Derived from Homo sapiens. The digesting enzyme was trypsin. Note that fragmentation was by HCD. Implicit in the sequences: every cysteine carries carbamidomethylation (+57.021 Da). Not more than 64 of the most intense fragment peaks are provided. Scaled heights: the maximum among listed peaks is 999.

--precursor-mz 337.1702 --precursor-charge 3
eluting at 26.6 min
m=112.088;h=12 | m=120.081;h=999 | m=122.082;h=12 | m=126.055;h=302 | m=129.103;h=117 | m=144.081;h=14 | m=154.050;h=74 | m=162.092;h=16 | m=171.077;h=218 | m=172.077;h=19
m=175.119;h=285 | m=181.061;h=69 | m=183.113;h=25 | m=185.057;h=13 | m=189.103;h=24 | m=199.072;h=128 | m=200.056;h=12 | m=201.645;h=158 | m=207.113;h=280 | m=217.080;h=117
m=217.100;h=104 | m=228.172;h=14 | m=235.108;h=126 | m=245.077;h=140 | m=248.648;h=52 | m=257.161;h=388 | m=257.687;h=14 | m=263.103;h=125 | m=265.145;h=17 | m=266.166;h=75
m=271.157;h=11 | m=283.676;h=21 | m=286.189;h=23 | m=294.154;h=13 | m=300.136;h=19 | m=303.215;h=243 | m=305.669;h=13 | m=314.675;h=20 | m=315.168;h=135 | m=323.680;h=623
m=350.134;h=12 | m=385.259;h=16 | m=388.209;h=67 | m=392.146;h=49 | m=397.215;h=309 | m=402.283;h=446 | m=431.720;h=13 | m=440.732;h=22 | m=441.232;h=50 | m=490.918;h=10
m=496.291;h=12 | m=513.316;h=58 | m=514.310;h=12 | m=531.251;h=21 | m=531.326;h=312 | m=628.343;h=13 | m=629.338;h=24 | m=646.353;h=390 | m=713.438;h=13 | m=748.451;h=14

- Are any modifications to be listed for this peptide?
  No, nothing to report.

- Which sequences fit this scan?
  ESFDEVKR 0.99

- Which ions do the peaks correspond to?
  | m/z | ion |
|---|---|
| 112.088 | immonium R-NH3 |
| 120.081 | immonium F |
| 175.119 | y1 |
| 199.072 | b2-H2O |
| 201.645 | y3++ |
| 207.113 | internal SF-CO |
| 217.080 | b2 |
| 228.172 | internal VK |
| 235.108 | internal SF |
| 245.077 | internal DE |
| 257.161 | y4-H2O++ |
| 263.103 | internal FD |
| 265.145 | y6+++ |
| 266.166 | y4++ |
| 286.189 | y2-NH3 |
| 294.154 | y7+++ |
| 303.215 | y2 |
| 314.675 | y5-H2O++ |
| 315.168 | y5-NH3++ |
| 323.680 | y5++ |
| 350.134 | internal SFD |
| 385.259 | y3-NH3 |
| 388.209 | y6-H2O++ |
| 392.146 | internal FDE |
| 397.215 | y6++ |
| 402.283 | y3 |
| 431.720 | y7-H2O++ |
| 440.732 | y7++ |
| 513.316 | y4-H2O |
| 531.326 | y4 |
| 628.343 | y5-H2O |
| 646.353 | y5 |